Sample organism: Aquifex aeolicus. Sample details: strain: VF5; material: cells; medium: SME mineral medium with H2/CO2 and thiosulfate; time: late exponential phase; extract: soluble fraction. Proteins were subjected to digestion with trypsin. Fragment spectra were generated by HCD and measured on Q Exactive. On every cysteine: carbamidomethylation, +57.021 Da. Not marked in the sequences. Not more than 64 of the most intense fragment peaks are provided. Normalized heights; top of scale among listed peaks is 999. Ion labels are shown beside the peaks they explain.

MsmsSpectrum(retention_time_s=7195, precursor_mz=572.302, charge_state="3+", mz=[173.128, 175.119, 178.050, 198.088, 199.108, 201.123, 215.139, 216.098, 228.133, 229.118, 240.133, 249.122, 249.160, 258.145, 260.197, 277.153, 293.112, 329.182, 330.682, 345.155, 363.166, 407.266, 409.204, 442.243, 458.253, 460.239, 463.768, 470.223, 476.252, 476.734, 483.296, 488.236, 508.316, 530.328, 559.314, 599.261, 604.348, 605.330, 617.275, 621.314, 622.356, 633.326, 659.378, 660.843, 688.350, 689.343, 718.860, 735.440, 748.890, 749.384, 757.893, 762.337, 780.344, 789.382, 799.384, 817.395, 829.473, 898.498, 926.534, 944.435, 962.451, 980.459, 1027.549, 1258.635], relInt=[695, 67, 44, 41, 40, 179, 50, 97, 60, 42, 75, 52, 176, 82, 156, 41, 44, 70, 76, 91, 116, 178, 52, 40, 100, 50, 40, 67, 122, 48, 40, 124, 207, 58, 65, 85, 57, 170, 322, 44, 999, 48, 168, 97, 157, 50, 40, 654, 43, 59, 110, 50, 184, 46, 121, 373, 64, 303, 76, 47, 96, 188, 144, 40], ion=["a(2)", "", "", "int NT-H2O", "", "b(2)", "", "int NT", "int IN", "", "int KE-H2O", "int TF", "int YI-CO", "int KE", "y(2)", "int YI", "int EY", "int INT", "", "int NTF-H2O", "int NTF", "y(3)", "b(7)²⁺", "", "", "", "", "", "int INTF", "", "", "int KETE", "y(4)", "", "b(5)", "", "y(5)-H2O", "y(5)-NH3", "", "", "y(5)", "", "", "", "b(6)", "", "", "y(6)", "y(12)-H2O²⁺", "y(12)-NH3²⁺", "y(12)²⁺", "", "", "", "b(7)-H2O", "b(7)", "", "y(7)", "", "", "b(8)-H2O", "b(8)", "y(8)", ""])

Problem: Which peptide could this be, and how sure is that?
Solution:
- TVKETEEYINTFLK 99%

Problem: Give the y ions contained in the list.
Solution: y2, y3, y4, y5, y6, y7, y8 and y12.

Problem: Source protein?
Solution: Triosephosphate isomerase (tpiA, O66686), residues 14 to 27.

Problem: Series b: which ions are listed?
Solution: b2, b5, b6, b7 and b8.